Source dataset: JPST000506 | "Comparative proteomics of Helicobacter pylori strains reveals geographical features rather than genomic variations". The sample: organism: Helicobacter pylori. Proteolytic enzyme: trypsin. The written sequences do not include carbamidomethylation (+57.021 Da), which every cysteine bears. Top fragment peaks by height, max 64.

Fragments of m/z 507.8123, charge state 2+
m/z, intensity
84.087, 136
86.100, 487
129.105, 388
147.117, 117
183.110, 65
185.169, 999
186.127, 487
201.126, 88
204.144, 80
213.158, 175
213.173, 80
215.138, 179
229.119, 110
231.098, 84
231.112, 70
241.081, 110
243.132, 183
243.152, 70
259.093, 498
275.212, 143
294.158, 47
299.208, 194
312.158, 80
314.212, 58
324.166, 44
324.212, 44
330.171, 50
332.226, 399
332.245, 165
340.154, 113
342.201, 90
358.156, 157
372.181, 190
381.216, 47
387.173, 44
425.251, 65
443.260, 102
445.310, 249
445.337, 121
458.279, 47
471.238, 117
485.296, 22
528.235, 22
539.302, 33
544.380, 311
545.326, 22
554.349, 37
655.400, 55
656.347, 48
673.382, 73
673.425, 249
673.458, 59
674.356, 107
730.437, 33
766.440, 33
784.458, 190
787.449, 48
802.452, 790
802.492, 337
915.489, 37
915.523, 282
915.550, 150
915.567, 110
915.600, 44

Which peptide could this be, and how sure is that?
VLEEVIGKK
How sure: confident

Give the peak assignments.
y7: 802.452
y3: 332.226
y5: 544.380
y4: 445.310
y6: 673.425
internal IGK: 299.208
y7-H2O: 784.458
b2: 213.158
y8: 915.550
y2: 275.212
b4: 471.238
b3: 342.201
a3: 314.212
y8^2+: 458.279

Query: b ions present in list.
b2, b3 and b4.

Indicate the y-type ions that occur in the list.
y2, y3, y4, y5, y6, y7 and y8.

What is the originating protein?
Putative beta-lactamase HcpD (hcpD, O24968, Helicobacter pylori), residues 281 to 289.